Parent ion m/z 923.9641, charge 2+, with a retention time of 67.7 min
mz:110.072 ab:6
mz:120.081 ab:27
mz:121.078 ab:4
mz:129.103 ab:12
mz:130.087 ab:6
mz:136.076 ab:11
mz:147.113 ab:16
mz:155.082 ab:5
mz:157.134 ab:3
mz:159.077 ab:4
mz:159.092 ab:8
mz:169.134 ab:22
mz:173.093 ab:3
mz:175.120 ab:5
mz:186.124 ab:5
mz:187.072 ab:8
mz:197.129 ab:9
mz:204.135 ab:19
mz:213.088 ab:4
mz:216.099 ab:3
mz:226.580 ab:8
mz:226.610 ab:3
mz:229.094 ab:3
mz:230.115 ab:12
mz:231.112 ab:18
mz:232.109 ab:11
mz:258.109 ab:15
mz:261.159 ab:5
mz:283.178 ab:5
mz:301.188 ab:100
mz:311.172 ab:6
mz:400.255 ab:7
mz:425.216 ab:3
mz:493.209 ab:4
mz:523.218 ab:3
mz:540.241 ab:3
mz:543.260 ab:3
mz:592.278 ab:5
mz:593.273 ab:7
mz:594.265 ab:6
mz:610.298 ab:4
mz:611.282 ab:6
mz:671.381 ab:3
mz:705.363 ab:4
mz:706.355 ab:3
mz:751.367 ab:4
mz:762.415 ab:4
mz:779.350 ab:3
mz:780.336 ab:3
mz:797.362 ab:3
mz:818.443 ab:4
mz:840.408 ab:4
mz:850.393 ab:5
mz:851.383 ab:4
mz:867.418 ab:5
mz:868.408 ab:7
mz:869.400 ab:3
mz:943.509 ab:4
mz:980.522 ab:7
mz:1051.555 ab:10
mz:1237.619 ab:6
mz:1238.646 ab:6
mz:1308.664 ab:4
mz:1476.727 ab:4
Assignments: 129.103 y(1)-H2O; 130.087 y(1)-NH3; 147.113 y(1); 159.077 a(2); 187.072 b(2); 230.115 a(3); 258.109 b(3); 493.209 y(4); 592.278 y(5); 705.363 y(6); 818.443 y(7); 1237.619 b(12)-H2O; 1476.727 y(13)
Best match: DAAINADC(+57.02)VVILVDAC(+57.02)K 0.99
Molecular formula: C77H131N21O27S2 | Calculated mass: 1845.8965 Da | Error: +9.3 ppm | Matched intensity: 19% | Cleavages seen: 8 of 16 | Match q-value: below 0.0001

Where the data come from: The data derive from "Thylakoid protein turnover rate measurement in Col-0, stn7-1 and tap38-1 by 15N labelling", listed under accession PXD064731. Sample organism: Arabidopsis thaliana. Conditions of this sample: strain: Col-0; genotype: wild type; treatment: 15N metabolic labelling. Proteins were proteolysed with trypsin. The instrument was Orbitrap Exploris 240, and the fragmentation method was HCD.